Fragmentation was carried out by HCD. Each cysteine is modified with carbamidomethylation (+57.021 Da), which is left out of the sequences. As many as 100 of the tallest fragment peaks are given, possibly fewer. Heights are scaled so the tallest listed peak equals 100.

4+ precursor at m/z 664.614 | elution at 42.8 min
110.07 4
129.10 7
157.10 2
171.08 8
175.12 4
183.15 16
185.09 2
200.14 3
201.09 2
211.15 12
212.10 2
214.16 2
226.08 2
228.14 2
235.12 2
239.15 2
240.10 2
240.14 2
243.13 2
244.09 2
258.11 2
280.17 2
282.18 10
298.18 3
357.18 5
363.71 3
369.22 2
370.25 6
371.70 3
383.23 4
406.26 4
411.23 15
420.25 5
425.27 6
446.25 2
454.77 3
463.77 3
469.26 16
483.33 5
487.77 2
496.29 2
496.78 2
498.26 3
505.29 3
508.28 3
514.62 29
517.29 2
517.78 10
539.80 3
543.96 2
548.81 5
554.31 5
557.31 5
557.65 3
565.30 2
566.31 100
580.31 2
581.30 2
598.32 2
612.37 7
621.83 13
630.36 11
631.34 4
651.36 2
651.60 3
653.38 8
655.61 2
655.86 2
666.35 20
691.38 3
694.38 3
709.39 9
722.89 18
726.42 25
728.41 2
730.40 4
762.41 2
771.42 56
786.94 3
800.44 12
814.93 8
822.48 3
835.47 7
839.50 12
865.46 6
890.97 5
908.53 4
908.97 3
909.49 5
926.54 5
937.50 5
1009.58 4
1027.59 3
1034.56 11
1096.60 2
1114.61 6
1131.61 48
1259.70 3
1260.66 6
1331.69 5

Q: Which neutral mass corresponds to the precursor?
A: M = (m/z − 1.00728) × 4 = 2654.427 Da.

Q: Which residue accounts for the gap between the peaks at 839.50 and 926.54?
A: The distance between the peaks is 87.04, which fits the residue mass of serine (S), 87.03.

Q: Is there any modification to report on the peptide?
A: Nope.

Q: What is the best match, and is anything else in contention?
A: KQILENLSTSPLAEPPHFVEHIR
Est. probability: 99%
Competing matches: -

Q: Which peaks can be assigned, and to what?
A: [(110.07, "imm. H"), (157.10, "internal-SP-CO"), (175.12, "y(1)"), (183.15, "internal-PL-CO"), (185.09, "internal-SP"), (200.14, "internal-NL-CO"), (201.09, "internal-AE"), (211.15, "internal-PL"), (226.08, "internal-EN-H2O"), (228.14, "internal-NL"), (235.12, "internal-PH"), (239.15, "b(2)-H2O"), (240.14, "b(2)-NH3"), (243.13, "internal-LE"), (244.09, "internal-EN"), (282.18, "internal-PLA"), (298.18, "b(5)-NH3 2+"), (357.18, "internal-LEN"), (363.71, "b(6) 2+"), (369.22, "internal-SPLA"), (370.25, "b(3)"), (411.23, "internal-PLAE"), (420.25, "b(7) 2+"), (425.27, "y(3)"), (454.77, "b(8)-H2O 2+"), (463.77, "b(8) 2+"), (469.26, "y(7) 2+"), (483.33, "b(4)"), (505.29, "b(9)-H2O 2+"), (508.28, "internal-PLAEP"), (514.62, "y(13) 3+"), (517.78, "y(8) 2+"), (548.81, "b(10)-H2O 2+"), (554.31, "y(4)"), (557.31, "y(9)-H2O 2+"), (566.31, "y(9) 2+"), (612.37, "b(5)"), (621.83, "y(10)-H2O 2+"), (653.38, "y(5)"), (666.35, "y(11) 2+"), (709.39, "b(6)-NH3"), (722.89, "y(12) 2+"), (726.42, "b(6)"), (762.41, "y(13)-H2O 2+"), (771.42, "y(13) 2+"), (800.44, "y(6)"), (814.93, "y(14) 2+"), (822.48, "b(7)-NH3"), (839.50, "b(7)"), (865.46, "y(15) 2+"), (908.53, "b(8)-H2O"), (908.97, "y(16) 2+"), (926.54, "b(8)"), (937.50, "y(7)"), (1009.58, "b(9)-H2O"), (1027.59, "b(9)"), (1034.56, "y(8)"), (1096.60, "b(10)-H2O"), (1114.61, "b(10)"), (1131.61, "y(9)"), (1260.66, "y(10)"), (1331.69, "y(11)")]

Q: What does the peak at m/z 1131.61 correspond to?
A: You are looking at y(9) at m/z 1131.61, which corresponds to the last 9 residues (PPHFVEHIR), charge 1+.

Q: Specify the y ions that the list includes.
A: y1, y3, y4, y5, y6, y7, y8, y9, y10, y11, y12, y13, y14, y15 and y16.